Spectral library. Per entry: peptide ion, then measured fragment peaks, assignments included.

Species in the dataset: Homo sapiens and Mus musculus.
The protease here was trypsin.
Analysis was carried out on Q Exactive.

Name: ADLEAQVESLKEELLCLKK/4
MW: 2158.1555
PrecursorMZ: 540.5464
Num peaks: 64
155.081 13
159.076 52 a2
173.091 11
173.128 11 internal SL-CO
175.118 25
176.019 11
178.052 16
183.075 31
183.112 22 internal SL-H2O
187.071 63 b2
200.102 54 internal AQ
200.139 12
201.122 82 internal SL
210.024 32
215.138 67 internal LE-CO
229.117 35 internal DL
242.185 22 internal LK
243.133 56 internal LE
254.148 21
275.207 27 y2
300.155 23 b3
301.059 13
302.694 9 y5^2+
311.133 40
312.177 26
355.160 9
358.160 12 internal DLE
365.182 10
383.192 12
388.291 15 y3
410.202 10
429.195 22 b4
491.299 57 y4
500.235 10 b5
531.291 15
531.783 13
547.980 17
548.307 17
552.327 27 y9^2+
604.383 32 y5
614.672 12
628.297 13 b6
650.659 23
652.384 60 y11^2+
688.361 9
707.901 36 y12-H2O^2+
716.905 79 y12^2+
717.398 54
757.431 11 y13-H2O^2+
766.439 100 y13^2+
813.463 9
821.958 35 y14-NH3^2+
829.442 10
830.469 29 y14^2+
846.508 13 y7
856.985 11 y15-H2O^2+
865.987 59 y15^2+
921.503 10 y16-H2O^2+
921.998 17 y16-NH3^2+
930.511 33 y16^2+
957.544 9 y8-H2O
975.556 34 y8
976.546 16
1103.644 18 y9
Confidence: 99%

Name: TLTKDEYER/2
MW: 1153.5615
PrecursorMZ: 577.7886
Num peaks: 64
84.045 6 Imm-E-H2O
84.081 15 Imm-K-NH3
86.096 8 Imm-L/I
91.057 2
92.017 2
101.071 5
102.055 3 Imm-E
110.071 8
112.087 2 Imm-R-NH3
129.102 46
130.086 3
136.075 3 Imm-Y
143.118 2
147.112 6
155.081 2
167.055 3
175.119 17 y1
187.144 100 a2
210.024 8
212.139 5 internal TK-H2O
215.138 32 b2
226.118 2
230.149 14 internal TK
239.094 4
276.100 3
285.010 2
285.133 4
299.061 2
304.161 2 y2
316.186 6 b3
334.696 3
345.174 3 internal TKD
355.069 6
383.228 2
400.228 4
409.219 2
420.199 10 y6^2+
437.561 3
437.892 4
461.716 7 y7-H2O^2+
467.225 8 y3
470.721 31 y7^2+
478.248 2
499.735 5
518.257 3 y8-H2O^2+
527.265 13 y8^2+
534.787 4
544.042 2
546.763 3
555.774 5
560.278 2
568.783 17 prec-H2O^2+
569.277 13 prec-NH3^2+
572.238 3
585.346 3
596.266 17 y4
664.380 2
668.386 3
711.292 42 y5
724.349 3
765.436 4
839.387 23 y6
923.405 3 y7-NH3
940.436 62 y7
Confidence: 99%

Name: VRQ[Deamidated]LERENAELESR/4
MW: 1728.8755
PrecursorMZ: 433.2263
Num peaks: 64
129.102 4
130.050 7
130.061 2
136.076 2
158.092 9 y1-NH3
175.119 18 y1
187.094 6 y3-H2O^2+
197.128 7
201.087 2 internal AE
208.953 2
210.950 3
215.139 5 internal Q[Deamidated]L-CO
225.123 2
227.113 2
235.657 3
239.150 5 b2-NH3
243.133 4 internal Q[Deamidated]L
245.124 8 y2-NH3
252.642 6 y4^2+
256.176 2 b2
262.150 60 y2
335.163 2
351.520 5
356.154 4
373.182 17 y3-H2O
374.167 3 y3-NH3
385.219 4 b3
391.192 69 y3
392.189 9
442.750 5
456.748 10 b7^2+
468.246 2
486.263 4 y4-H2O
487.253 2 y4-NH3
491.259 3
498.303 2 b4
499.771 12
504.277 59 y4
504.759 3 b8-H2O^2+
505.758 4
513.279 4
513.769 95 b8^2+
526.284 3
526.781 3
534.799 3
535.290 100
540.281 3 b9-H2O^2+
540.779 9 b9-NH3^2+
548.796 2
549.287 63 b9^2+
555.257 2
557.799 3
591.303 2
597.297 2
599.811 34
604.804 6 b10-H2O^2+
605.300 9 b10-NH3^2+
613.317 5
613.808 87 b10^2+
627.340 3 b5
633.317 6 y5
647.348 4
656.353 5
670.350 5 b11^2+
Confidence: 99%

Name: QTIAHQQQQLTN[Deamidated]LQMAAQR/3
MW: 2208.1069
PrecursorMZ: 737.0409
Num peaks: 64
160.042 5
165.004 3
175.119 7 y1
176.019 8
178.053 35
179.037 4
194.030 5
203.019 8
210.025 100
211.011 6
212.021 12
212.040 11
212.102 4 b2-H2O
220.925 17
230.113 4 b2
243.108 7
250.056 4
264.950 8
265.959 7
269.956 4
296.923 5
298.939 5
332.021 6
355.015 4
374.213 4 y3
382.928 7
414.052 4
417.952 4
418.947 4
423.945 4
424.952 6
425.944 8
445.249 8 y4
459.230 4 b8-H2O^2+
459.726 4 b8-NH3^2+
465.957 5
466.963 5
467.953 11
468.241 4 b8^2+
523.258 7 b9-H2O^2+
523.759 9 b9-NH3^2+
526.992 4
532.268 7 b9^2+
558.968 4
559.973 10
574.806 4
576.289 9 y5
601.987 5
602.991 11
631.826 3
688.336 4 b12-NH3^2+
704.350 16 y6
719.363 8
732.865 4
782.396 7
790.385 6 b7-NH3
817.432 10 y7
918.446 4 b16^2+
932.459 19 y8
935.464 5 b8
1033.508 23 y9
1046.498 4 b9-NH3
1146.597 7 y10
1148.599 5
Confidence: 99%

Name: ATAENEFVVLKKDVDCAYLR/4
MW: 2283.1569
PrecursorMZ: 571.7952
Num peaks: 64
157.133 9
159.112 9
166.965 54
173.091 100 b2
175.118 26 y1
178.052 12
185.128 12
199.143 8 internal VV
201.086 40 internal AE
201.122 11
210.024 59
216.097 18 internal EN-CO
226.082 14 internal EN-H2O
226.117 16 b3-H2O
242.185 19 internal LK
244.092 32 internal EN
247.142 9 internal FV
288.202 9 y2
315.128 11 internal AEN
355.123 11
360.972 13
391.159 24 internal NEF
444.170 9 internal AENE
451.265 13 y3
490.229 8 internal NEFV
522.300 12 y4
541.765 19 y9^2+
605.813 31 y10^2+
625.310 41 y5
637.345 8
638.000 10 y16^3+
638.340 17 y16^3+ iso1
662.356 32 y11^2+
675.013 15
675.348 28
681.021 11 y17^3+
681.345 15
704.695 13 y18^3+
705.030 20 y18^3+ iso1
711.891 68 y12^2+
717.382 9
736.408 8
740.335 31 y6
761.424 59 y13^2+
766.392 13
773.889 8
774.391 9
785.360 13
834.957 57 y14^2+
839.405 22 y7
899.479 22 y15^2+
900.470 18
947.991 10 y16-NH3^2+
954.434 46 y8
956.503 47 y16^2+
959.536 9
962.485 9
1021.031 14 y17^2+
1021.518 13
1082.526 45 y9
1210.632 20 y10
1211.611 17
1323.713 10 y11
1324.709 10 y11 iso1
Confidence: 99%